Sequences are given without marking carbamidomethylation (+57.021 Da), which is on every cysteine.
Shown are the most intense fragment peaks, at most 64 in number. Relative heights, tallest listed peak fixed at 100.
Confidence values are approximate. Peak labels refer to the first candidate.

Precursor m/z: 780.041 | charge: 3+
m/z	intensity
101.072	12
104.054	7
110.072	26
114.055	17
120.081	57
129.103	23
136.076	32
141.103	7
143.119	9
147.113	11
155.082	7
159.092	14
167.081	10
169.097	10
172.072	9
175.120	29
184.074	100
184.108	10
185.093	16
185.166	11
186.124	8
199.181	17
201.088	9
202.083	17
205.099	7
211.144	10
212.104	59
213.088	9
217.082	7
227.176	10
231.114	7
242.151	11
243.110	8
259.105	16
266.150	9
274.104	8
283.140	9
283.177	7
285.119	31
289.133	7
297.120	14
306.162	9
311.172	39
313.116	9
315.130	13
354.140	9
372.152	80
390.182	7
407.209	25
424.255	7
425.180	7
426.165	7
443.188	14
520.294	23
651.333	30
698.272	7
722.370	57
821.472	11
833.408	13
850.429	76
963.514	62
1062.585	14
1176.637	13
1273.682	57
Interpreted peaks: 175.120 (y1 +R), 306.162 (y2 +M), 407.209 (y3 +T), 520.294 (y4 +L), 651.333 (y5 +M), 722.370 (y6 +A), 850.429 (y7 +Q), 963.514 (y8 +L), 1062.585 (y9 +V), 1176.637 (y10 +N), 1273.682 (y11 +P), 114.055 (b1 +(+42.01)-A), 201.088 (b2 +S), 315.130 (b3 +N), 372.152 (b4 +G), 443.188 (b5 +A), 289.133 (y2-NH3), 390.182 (y3-NH3), 833.408 (y7-NH3), 297.120 (b3-H2O), 354.140 (b4-H2O), 425.180 (b5-H2O), 426.165 (b5-NH3), 698.272 (b8-H2O), 172.072 (int NG), 184.074 (int SN-H2O), 184.108 (int PN-CO), 202.083 (int SN), 205.099 (int GF), 212.104 (int PN), 217.082 (int TD), 242.151 (int LQ), 243.110 (int NGA), 259.105 (int SNG), 274.104 (int TDG), 311.172 (int PNV), 424.255 (int PNVL), 101.072 (Imm-Q), 104.054 (Imm-M), 120.081 (Imm-F)
Likeliest peptide: (+42.01)-ASNGATDGFTTPNVLQAMLTMR [99%]
Mods: acetylation on the N-terminus | Share of listed intensity explained: 76% | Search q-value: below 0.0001 | Precursor neutral mass: 2337.101 Da | Stretches of unproven order: T6-T11

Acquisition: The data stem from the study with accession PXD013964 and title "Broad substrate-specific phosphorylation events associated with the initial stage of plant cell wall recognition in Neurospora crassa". The sample was sourced from Neurospora crassa. Sample details: strain: FGSC 2489; genotype: wild type; medium: Vogel's salts, pre-grown on 2% sucrose; treatment: cellobiose; dose: 0.5%; time: 2 minute. Cleavage enzyme: trypsin. Instrument used: Q Exactive.